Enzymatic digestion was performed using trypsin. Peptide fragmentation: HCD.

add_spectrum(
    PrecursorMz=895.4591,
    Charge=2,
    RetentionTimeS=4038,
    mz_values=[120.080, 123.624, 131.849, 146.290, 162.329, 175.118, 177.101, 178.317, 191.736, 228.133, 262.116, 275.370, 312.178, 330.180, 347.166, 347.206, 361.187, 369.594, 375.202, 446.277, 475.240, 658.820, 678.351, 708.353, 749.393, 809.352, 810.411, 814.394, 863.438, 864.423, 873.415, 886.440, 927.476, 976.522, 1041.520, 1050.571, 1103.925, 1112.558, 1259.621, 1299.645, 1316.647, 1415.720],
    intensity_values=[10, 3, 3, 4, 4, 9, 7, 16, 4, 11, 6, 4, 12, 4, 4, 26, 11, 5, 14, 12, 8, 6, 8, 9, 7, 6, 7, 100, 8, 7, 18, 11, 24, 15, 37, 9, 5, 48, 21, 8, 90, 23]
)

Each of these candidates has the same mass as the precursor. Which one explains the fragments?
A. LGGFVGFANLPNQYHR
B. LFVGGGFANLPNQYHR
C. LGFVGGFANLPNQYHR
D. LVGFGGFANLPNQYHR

Candidate A. Match counts for b and y ions: 19 for A, 14 for B, 15 for C and 14 for D.

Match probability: 0.99
Peak identities:
120.080,immonium F
175.118,y1
228.133,b3
262.116,int(GGF)
312.178,y2
347.206,a4
361.187,int(GGFV)
375.202,b4
475.240,y3
658.820,y11^2+
678.351,b7
708.353,y12^2+
749.393,b8
810.411,y14^2+
814.394,y6
863.438,b9
886.440,p-H2O^2+
927.476,y7
976.522,b10
1041.520,y8
1112.558,y9
1259.621,y10
1316.647,y11
1415.720,y12